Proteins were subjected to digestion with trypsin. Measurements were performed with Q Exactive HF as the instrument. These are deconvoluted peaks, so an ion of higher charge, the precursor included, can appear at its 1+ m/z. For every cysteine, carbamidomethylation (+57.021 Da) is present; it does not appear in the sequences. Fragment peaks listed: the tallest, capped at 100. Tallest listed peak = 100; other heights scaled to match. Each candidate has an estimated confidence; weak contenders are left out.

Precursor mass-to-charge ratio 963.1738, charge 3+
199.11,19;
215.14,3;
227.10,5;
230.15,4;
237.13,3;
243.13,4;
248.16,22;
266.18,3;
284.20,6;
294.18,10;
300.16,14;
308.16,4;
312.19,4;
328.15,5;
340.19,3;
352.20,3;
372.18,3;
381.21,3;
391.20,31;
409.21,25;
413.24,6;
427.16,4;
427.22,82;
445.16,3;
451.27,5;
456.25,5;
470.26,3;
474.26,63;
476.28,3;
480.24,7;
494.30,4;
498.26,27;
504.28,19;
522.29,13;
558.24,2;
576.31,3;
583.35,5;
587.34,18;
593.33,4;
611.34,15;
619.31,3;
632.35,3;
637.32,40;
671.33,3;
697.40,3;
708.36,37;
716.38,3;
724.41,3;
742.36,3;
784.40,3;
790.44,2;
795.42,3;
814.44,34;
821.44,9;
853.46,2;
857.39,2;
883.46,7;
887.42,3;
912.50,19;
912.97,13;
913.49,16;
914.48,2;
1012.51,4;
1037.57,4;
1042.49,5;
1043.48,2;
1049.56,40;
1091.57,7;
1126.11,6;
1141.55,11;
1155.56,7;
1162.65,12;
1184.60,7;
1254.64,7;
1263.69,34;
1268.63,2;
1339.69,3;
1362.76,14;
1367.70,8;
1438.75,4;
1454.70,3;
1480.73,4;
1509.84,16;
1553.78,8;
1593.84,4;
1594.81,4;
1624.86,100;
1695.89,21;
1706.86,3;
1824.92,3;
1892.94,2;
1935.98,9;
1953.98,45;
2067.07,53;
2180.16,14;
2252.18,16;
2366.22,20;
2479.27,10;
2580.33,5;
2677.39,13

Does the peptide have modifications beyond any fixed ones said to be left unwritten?
Affirmative: cyclisation to pyroglutamate on the N-terminus.

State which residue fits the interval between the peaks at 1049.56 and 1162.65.
Difference 113.09, in line with leucine or isoleucine (L/I) (residue mass 113.08).

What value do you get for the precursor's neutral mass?
2886.500 Da [(m/z − 1.00728) × 3].

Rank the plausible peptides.
1. (pyro)-QVPTLDALLEEADFVTLHVPELPETK - 0.99

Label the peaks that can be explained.
y14 (1624.86), internal-PTLD (427.22), y4 (474.26), y18 (2067.07), y17 (1953.98), b6 (637.32), y9 (1049.56), b7 (708.36), y11 (1263.69), b4-H2O (391.20), internal-PTLDA (498.26), b4 (409.21), y2 (248.16), y15 (1695.89), y21 (2366.22), y8 (912.50), internal-PT (199.11), b5-H2O (504.28), y5 (587.34), y13 (1509.84), internal-PTLDAL (611.34), internal-LDA (300.16), y12 (1362.76), y19 (2180.16), y16^2 (912.97), y24 (2677.39), b5 (522.29), y10 (1162.65), internal-PTL-H2O (294.18), y22 (2479.27), y17-H2O (1935.98), b8 (821.44), y20^2 (1126.11), internal-LDAL (413.24), y23 (2580.33), y4-H2O (456.25), internal-PE (227.10), internal-PET (328.15), internal-VTLH (451.27), b3 (308.16), internal-LE (243.13), internal-PTL (312.19), a5 (494.30), y2-H2O (230.15), y7-H2O (795.42), y16 (1824.92), internal-TLH (352.20), a4 (381.21), internal-HV (237.13), internal-LEE (372.18), y6 (716.38), b6-H2O (619.31), internal-TL (215.14), y11^2 (632.35), internal-EEAD (445.16), internal-PEL (340.19)